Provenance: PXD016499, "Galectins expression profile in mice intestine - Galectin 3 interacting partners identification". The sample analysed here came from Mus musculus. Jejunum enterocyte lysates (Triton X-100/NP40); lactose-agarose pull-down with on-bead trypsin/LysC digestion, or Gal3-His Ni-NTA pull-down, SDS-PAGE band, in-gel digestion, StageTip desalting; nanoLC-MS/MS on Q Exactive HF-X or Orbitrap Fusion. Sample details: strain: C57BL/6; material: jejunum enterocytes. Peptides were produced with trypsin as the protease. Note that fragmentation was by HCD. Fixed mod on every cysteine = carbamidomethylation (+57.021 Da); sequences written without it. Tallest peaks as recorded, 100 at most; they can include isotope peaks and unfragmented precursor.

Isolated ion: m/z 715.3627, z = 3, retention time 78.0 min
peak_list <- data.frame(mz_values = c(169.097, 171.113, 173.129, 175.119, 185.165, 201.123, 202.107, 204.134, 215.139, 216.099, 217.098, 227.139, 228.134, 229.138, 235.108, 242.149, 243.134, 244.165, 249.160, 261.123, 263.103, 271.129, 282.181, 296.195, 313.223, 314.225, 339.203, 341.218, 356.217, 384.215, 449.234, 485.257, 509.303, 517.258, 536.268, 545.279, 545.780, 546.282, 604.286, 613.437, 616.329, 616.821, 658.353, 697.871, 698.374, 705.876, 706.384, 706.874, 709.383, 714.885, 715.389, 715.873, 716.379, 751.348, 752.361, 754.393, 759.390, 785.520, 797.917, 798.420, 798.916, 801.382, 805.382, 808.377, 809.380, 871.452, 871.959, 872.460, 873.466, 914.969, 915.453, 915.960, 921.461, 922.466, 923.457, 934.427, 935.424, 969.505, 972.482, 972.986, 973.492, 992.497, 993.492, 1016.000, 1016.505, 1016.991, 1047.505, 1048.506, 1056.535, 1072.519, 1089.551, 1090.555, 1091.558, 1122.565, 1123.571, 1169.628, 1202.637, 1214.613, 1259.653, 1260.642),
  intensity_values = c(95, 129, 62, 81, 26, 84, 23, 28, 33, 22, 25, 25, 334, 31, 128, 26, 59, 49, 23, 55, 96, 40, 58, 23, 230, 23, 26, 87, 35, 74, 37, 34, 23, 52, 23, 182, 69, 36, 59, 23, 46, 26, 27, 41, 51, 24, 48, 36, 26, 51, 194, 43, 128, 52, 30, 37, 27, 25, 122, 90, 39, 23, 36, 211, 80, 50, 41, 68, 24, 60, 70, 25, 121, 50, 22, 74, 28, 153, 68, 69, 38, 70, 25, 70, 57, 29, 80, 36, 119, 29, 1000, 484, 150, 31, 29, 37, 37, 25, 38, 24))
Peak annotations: y1 175.119, y9^2 616.329, y12^2 797.917, y13^2 871.452, y14^2 914.969, y15^2 972.482, y16^2 1016.000, b2 201.123, y9-NH3 1214.613, a2 173.129, y12^2 13C 798.420, y12^2 13C2 798.916, y13^2 13C 871.959, y13^2 13C2 872.460, y15^2 13C 972.986, y15^2 13C2 973.492, y16^2 13C 1016.505
Best match: LSDSFSLYPQFMFHLRR
Conf.: fairly confident
PTMs: none | Monoisotopic mass: 2143.0673 Da | Cleavages seen: 7 of 16 | From protein: Protein transport protein Sec23B (Sec23b, Q9D662) | Taxon: Mus musculus | Residues whose order the peaks leave open: S6-Y8, P9-R16
Probably co-isolated: AVGIPALGFSPMNR (2+, m/z 715.38): b2 171.113, b3 228.134, b4 341.218, y4 517.258, y5 604.286, y7 808.377, y8 921.461, y9 992.497, y10 1089.551, y11 1202.637, y12 1259.653